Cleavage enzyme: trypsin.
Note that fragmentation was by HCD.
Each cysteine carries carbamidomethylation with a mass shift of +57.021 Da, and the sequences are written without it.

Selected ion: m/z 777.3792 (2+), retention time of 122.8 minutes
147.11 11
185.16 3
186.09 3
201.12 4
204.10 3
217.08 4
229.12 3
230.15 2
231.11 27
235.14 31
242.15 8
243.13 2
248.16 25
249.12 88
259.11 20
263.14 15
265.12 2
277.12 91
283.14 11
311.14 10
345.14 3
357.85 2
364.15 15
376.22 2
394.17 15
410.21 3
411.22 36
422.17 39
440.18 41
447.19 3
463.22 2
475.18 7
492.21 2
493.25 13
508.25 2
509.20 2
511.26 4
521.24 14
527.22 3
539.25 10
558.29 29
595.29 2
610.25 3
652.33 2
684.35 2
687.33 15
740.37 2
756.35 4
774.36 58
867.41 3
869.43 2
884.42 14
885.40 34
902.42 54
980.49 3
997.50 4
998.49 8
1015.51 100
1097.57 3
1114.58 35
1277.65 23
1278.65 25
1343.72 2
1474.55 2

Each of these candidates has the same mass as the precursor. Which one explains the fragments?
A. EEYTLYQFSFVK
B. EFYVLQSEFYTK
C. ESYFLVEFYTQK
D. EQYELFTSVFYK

Candidate B, EFYVLQSEFYTK.

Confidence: 0.99
Assignments: {"147.11": "y1", "217.08": "int(SE)", "230.15": "y2-18", "235.14": "int(YV-28)", "242.15": "int(LQ)", "248.16": "y2", "249.12": "a2", "259.11": "b2-18", "263.14": "int(YV)", "265.12": "int(YT)", "277.12": "b2", "283.14": "int(FY-28)", "311.14": "int(FY)", "345.14": "int(QSE)", "364.15": "int(SEF)", "376.22": "int(YVL)", "410.21": "int(FYV)", "411.22": "y3", "422.17": "b3-18", "440.18": "b3", "492.21": "int(QSEF)", "508.25": "y8^2+", "511.26": "a4", "521.24": "b4-18", "527.22": "int(SEFY)", "539.25": "b4", "558.29": "y4", "652.33": "b5", "687.33": "y5", "756.35": "y6-18", "774.36": "y6", "884.42": "y7-18", "885.40": "y7-17", "902.42": "y7", "997.50": "y8-18", "998.49": "y8-17", "1015.51": "y8", "1114.58": "y9", "1277.65": "y10", "1278.65": "y10 iso1"}